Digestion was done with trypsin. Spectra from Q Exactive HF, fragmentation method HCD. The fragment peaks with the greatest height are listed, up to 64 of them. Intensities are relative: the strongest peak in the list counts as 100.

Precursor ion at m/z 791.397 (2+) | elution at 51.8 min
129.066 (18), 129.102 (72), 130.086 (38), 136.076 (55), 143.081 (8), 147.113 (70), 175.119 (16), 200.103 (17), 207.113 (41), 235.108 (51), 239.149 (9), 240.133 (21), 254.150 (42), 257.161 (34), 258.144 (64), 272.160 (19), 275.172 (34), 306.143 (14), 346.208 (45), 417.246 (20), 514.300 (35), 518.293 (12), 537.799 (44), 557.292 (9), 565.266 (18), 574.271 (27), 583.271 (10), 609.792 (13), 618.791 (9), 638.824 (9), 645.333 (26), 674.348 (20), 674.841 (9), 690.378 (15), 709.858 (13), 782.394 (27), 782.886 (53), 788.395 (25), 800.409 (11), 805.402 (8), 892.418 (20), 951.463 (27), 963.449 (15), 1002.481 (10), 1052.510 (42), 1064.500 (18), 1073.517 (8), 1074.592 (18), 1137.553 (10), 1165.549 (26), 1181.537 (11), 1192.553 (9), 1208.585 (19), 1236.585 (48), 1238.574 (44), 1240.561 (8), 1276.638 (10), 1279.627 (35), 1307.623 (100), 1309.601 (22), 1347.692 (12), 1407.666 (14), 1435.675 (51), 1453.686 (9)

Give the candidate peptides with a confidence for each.
YAASDLRDATTAAQK
Probability correct: 0.99

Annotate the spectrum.
b13	1307.62
y1-18	129.10
y1	147.11
y2-17	258.14
immonium Y	136.08
parent-17^2	782.89
b14	1435.68
b2	235.11
b12	1236.59
y3	346.21
y10^2	537.80
a2	207.11
y1-17	130.09
a13	1279.63
y2	275.17
y2-18	257.16
b11-18^2	574.27
parent-18^2	782.39
b11	1165.55
y4	417.25
b8	892.42
y13^2	674.35
a12	1208.59
b10	1064.50
y10	1074.59
int AQ	200.10
b9	963.45
y7	690.38
b3	306.14
b12-18^2	609.79
y14^2	709.86
y5	518.29
y13	1347.69
a11	1137.55
b11^2	583.27
y12	1276.64
y12^2	638.82
b12^2	618.79
y8	805.40
int AA	143.08

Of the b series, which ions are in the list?
b2, b3, b8, b9, b10, b11, b12, b13 and b14.

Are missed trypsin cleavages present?
It contains 1, located after R7.

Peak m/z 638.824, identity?
That's y12^2 at m/z 638.824, in other words the last 12 residues (SDLRDATTAAQK), charge 2+.

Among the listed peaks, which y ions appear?
y1, y2, y3, y4, y5, y7, y8, y10, y12, y13 and y14.